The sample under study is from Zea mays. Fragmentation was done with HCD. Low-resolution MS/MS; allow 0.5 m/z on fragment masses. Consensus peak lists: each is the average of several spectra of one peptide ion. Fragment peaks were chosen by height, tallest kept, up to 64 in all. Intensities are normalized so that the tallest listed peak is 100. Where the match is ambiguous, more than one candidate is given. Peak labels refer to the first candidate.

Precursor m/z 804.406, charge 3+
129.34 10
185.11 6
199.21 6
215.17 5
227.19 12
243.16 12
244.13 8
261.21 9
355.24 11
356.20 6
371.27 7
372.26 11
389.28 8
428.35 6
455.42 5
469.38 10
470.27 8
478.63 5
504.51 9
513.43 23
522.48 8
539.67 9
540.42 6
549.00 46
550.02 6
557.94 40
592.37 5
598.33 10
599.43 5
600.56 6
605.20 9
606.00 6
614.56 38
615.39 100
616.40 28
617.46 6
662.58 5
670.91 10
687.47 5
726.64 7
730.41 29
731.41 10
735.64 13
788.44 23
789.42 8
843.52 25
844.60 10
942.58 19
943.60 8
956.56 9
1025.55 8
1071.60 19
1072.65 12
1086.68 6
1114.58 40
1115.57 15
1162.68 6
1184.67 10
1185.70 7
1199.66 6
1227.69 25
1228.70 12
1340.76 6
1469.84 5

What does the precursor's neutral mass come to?
2410.196 Da [(m/z − 1.00728) × 3].

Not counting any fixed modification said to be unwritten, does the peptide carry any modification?
No, there is none to report.

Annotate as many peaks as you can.
m/z 261.21: y_2 +NK
m/z 389.28: y_3 +Q
m/z 615.39: y_5 +PE
m/z 730.41: y_6 +D
m/z 843.52: y_7 +L
m/z 942.58: y_8 +V
m/z 1071.60: y_9 +E
m/z 1184.67: y_10 +L
m/z 788.44: b_8
m/z 956.56: b_10 +PA
m/z 522.48: b_11²⁺ +S
m/z 1114.58: b_12 +A
m/z 557.94: b_12²⁺
m/z 1227.69: b_13 +L
m/z 614.56: b_13²⁺
m/z 1340.76: b_14 +L
m/z 670.91: b_14²⁺
m/z 1469.84: b_15 +E
m/z 735.64: b_15²⁺
m/z 243.16: y_2-H2O
m/z 371.27: y_3-H2O
m/z 372.26: y_3-NH3
m/z 1025.55: b_11-H2O
m/z 513.43: b_11-H2O²⁺
m/z 549.00: b_12-H2O²⁺
m/z 726.64: b_15-H2O²⁺
m/z 598.33: b_6-H2O or y_5-NH3
m/z 731.41: y_6 isotope
m/z 789.42: b_8 isotope
m/z 844.60: y_7 isotope
m/z 943.60: y_8 isotope
m/z 1072.65: y_9 isotope
m/z 1115.57: b_12 isotope
m/z 1185.70: y_10 isotope
m/z 1228.70: b_13 isotope

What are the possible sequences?
TGSDVRGDPASALLEVLDPEQNK (99%)

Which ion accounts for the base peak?
That peak, m/z 615.39, is y_5: the last 5 residues (PEQNK), charge 1+.

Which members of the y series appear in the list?
y2, y3, y5, y6, y7, y8, y9 and y10.

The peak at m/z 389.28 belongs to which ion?
The ion y_3 gives the peak at m/z 389.28; it corresponds to the last 3 residues (QNK), charge 1+.